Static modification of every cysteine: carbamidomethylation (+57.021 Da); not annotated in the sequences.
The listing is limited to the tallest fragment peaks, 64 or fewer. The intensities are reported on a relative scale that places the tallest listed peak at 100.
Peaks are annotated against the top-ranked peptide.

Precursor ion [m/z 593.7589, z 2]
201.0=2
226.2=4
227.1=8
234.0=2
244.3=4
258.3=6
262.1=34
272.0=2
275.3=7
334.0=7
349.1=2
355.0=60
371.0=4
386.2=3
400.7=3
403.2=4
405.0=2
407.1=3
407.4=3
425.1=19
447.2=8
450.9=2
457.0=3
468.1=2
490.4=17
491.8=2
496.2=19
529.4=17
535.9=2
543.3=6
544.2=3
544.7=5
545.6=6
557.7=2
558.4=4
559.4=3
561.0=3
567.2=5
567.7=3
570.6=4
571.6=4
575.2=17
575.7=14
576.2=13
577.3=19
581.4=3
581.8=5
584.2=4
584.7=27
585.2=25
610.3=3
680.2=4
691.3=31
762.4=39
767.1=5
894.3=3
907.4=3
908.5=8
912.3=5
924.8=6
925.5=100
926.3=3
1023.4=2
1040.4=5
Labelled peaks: 275.3 y2, 403.2 y3, 490.4 y4, 577.3 y5, 691.3 y6, 762.4 y7, 925.5 y8, 543.3 y9++, 262.1 b2, 425.1 b3, 496.2 b4, 610.3 b5, 912.3 b8, 1040.4 b9, 386.2 y3-NH3, 907.4 y8-H2O, 908.5 y8-NH3, 680.2 b6-NH3, 894.3 b8-H2O, 1023.4 b9-NH3, 584.7 parent-H2O++, 926.3 y8 isotope
What it could be:
1. TCYANSSQQK [99%]
Mods: only the fixed ones
Molecular formula: C47H75N15O19S
Calculated monoisotopic mass: 1185.5084 Da
Error: -4.4 ppm
Intensity explained: 56%
Backbone bonds with an ion: 9 of 9
Observed mass: 1185.503 Da
Residues whose order the peaks leave open: none

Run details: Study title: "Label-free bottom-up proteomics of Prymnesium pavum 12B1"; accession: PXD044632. Sample: Prymnesium parvum. Bottom-up label-free proteomics of the haptophyte alga Prymnesium parvum strain 12B1, aimed at finding tryptic peptides that confirm expression of the putative giant PKZILLA polyketide synthase proteins. One cell pellet was digested and injected three times as technical replicates. Recorded for this sample: strain: 12B1; material: lyophilized cell pellet; extract: tryptic peptides (urea/SDS lysate). The protease here was trypsin. The measurements used Orbitrap Fusion as the mass spectrometer and CID for fragmentation. Fragment m/z values are accurate only to about 0.5.